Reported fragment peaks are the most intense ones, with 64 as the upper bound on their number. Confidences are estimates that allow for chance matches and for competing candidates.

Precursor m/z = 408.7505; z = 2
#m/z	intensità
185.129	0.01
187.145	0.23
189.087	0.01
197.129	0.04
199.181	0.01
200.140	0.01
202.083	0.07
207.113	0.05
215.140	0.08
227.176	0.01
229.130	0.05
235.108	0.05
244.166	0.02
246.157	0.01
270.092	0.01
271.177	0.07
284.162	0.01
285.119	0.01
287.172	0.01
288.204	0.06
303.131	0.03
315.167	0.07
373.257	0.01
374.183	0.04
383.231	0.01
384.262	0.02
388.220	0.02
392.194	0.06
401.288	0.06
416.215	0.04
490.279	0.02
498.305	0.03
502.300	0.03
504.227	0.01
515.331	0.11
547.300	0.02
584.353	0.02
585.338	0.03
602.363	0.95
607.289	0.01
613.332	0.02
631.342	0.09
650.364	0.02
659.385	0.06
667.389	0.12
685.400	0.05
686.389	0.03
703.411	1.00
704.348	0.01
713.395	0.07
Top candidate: ITSNIIR (99%)
Modifications: none | Molecular formula: C35H65N11O11 | Precursor mass error: -0.1 ppm | Explained intensity: 79% | From protein: Urea amidolyase (DUR1,2, P32528) | Protein positions: 1521-1527 | Taxon: Saccharomyces cerevisiae | Order not shown by the fragments: I6-R7
Marked peaks:
mz,ion
288.204,y2
401.288,y3
515.331,y4
602.363,y5
703.411,y6
215.140,b2
416.215,b4
271.177,y2-17
384.262,y3-17
498.305,y4-17
584.353,y5-18
585.338,y5-17
685.400,y6-18
686.389,y6-17
197.129,b2-18
284.162,b3-18
187.145,a2
388.220,a4
189.087,TS internal
199.181,II-28 internal
202.083,SN internal
227.176,II internal
285.119,TSN-18 internal
303.131,TSN internal
315.167,SNI internal

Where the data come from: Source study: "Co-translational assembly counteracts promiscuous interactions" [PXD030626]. The analysed material came from Saccharomyces cerevisiae. Experimental condition: material: affinity pull-down eluate. Proteins were proteolysed with trypsin. Acquisition instrument: Orbitrap Fusion Lumos. Where isotope peaks gave a fragment's charge, it was converted to its singly charged m/z.